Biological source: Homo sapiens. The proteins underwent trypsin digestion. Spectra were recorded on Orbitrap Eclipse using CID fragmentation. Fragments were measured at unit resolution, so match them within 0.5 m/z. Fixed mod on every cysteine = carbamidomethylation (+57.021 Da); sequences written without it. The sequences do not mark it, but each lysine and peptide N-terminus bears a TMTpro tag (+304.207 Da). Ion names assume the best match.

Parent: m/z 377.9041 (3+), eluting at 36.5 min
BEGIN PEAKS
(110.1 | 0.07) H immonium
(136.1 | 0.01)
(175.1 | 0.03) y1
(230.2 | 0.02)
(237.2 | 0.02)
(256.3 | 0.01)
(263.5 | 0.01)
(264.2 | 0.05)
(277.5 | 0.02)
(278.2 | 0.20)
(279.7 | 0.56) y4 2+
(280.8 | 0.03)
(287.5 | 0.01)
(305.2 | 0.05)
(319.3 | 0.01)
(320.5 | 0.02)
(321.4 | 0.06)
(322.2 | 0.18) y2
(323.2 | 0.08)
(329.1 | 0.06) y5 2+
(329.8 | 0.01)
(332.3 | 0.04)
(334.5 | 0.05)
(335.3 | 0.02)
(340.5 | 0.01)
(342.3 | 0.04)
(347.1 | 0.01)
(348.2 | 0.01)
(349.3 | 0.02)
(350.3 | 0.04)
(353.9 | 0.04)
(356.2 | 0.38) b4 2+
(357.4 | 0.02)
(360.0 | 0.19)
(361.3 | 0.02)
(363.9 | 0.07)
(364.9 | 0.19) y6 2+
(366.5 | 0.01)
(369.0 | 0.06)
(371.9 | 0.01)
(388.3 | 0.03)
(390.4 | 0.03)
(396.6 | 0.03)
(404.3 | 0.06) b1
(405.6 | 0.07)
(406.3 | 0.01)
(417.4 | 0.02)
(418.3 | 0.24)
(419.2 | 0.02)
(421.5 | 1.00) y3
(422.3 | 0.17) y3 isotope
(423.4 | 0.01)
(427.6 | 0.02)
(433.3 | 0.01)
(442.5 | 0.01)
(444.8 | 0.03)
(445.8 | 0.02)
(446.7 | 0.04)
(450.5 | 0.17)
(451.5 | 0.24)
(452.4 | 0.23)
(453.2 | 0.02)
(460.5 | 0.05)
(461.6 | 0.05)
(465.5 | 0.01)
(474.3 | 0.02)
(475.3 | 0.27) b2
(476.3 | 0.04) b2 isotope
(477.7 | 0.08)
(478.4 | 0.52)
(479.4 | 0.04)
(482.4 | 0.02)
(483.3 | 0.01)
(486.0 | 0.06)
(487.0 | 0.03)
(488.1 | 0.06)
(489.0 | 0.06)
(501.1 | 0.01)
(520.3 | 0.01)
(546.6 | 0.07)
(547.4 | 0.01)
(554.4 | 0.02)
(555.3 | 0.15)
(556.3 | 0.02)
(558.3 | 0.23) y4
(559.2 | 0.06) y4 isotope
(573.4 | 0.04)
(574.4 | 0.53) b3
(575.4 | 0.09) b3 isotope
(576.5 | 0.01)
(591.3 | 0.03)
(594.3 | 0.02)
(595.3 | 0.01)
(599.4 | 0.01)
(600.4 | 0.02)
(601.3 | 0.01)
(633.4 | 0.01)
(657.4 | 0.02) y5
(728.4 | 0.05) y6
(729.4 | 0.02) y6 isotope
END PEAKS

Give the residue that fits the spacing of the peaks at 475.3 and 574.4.
The spacing comes out at 99.1. That corresponds to valine (V), residue mass 99.1.

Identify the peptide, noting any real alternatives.
VAVHVFR
Reliability: near certain, 99%

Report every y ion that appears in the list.
y1, y2, y3, y4, y5 and y6.